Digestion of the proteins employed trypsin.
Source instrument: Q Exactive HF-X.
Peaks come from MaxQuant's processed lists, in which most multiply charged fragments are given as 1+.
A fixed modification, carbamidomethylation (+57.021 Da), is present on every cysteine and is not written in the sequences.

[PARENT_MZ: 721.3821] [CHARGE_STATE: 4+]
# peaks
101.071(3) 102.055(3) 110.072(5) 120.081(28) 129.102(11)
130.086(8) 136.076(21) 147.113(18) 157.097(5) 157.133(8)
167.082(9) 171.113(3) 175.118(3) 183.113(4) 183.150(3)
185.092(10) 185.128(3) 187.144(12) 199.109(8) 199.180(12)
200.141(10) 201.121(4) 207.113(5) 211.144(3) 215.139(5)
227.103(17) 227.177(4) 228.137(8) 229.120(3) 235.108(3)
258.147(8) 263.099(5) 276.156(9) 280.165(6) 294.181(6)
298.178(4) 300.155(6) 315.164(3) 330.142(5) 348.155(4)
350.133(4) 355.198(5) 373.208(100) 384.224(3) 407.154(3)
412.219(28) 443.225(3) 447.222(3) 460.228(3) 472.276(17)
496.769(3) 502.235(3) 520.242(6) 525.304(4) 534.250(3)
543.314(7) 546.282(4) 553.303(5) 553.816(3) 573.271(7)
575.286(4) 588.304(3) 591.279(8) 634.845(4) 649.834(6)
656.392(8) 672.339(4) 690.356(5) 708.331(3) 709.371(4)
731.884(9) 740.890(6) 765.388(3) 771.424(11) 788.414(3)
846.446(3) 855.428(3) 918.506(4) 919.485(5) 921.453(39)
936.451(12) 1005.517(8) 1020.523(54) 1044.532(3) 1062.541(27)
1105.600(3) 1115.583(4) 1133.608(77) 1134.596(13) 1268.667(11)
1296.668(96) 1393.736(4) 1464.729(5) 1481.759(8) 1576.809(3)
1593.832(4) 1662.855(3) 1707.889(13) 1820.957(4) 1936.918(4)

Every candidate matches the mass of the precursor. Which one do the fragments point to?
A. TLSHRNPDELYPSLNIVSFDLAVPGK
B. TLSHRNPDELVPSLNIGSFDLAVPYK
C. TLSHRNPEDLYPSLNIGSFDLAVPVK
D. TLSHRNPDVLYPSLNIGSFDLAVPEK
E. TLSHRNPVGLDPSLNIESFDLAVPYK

The answer is D. Totals of matched b and y ions: 4 for A, 4 for B, 3 for C, 21 for D and 3 for E.

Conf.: 99%
Annotation:
373.208  y3
1296.668  b11
1133.608  b10
1020.523  b9
921.453  b8
120.081  immonium F
412.219  internal PSLN
1062.541  y10
136.076  immonium Y
147.113  y1
472.276  y4
227.103  internal PE
1707.889  b15
187.144  a2
1268.667  a11
129.102  y1-H2O
771.424  y7
185.092  internal PS
731.884  b13-H2O^2
167.082  internal PS-H2O
276.156  y2
656.392  y6
130.086  y1-NH3
199.109  internal PE-CO
1005.517  y9
157.133  internal LA-CO
258.147  y2-H2O
543.314  y5
280.165  internal PSL-H2O
740.890  b13^2
300.155  internal DLA
355.198  y3-H2O
157.097  internal PS-CO
207.113  internal SF-CO
215.139  b2
330.142  internal YPS-H2O
110.072  immonium H
709.371  b6
1393.736  b12
298.178  internal PSL
183.113  internal LS-H2O
348.155  internal YPS
1115.583  b10-H2O
918.506  y8
201.121  internal LS
350.133  internal SFD
1820.957  b16
1593.832  b14
525.304  y5-H2O
407.154  internal GSFD
1576.809  b14-NH3
235.108  internal SF
185.128  internal LA
788.414  b7-H2O
171.113  internal IG
447.222  internal FDLA
588.304  internal PDVLY
102.055  immonium E
315.164  internal SLN
1044.532  y10-H2O
229.120  internal DL